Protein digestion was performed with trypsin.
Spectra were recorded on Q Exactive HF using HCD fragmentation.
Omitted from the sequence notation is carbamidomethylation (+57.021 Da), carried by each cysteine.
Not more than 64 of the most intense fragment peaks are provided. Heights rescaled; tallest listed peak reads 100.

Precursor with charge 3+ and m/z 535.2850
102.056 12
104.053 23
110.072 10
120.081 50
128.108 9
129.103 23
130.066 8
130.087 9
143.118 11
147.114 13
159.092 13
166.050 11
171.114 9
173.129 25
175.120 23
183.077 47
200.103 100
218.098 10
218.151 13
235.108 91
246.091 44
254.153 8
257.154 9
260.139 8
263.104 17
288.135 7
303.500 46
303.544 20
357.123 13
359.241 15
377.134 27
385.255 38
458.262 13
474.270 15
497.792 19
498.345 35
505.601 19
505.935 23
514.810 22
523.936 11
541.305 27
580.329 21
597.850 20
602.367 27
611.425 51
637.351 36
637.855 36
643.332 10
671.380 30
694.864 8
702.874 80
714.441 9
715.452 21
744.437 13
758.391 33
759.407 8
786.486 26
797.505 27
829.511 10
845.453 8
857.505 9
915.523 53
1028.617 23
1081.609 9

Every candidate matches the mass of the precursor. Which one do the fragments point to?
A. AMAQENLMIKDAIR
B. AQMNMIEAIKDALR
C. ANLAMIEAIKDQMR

B, which is AQMNMIEAIKDALR. Matched b and y ions per candidate: 5 for A, 14 for B and 1 for C.

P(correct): 99%
Ions assigned:
m/z 200.103: b2
m/z 702.874: y12^2
m/z 915.523: y8
m/z 183.077: b2-NH3
m/z 637.855: y11^2 M+1
m/z 637.351: y11^2
m/z 758.391: y13-NH3^2
m/z 602.367: y5
m/z 377.134: internal-MNM
m/z 786.486: y7
m/z 1028.617: y9
m/z 175.120: y1
m/z 104.053: imm M
m/z 514.810: y9^2
m/z 580.329: y10^2
m/z 715.452: y6
m/z 474.270: y4
m/z 359.241: y3
m/z 458.262: y8^2
m/z 102.056: imm E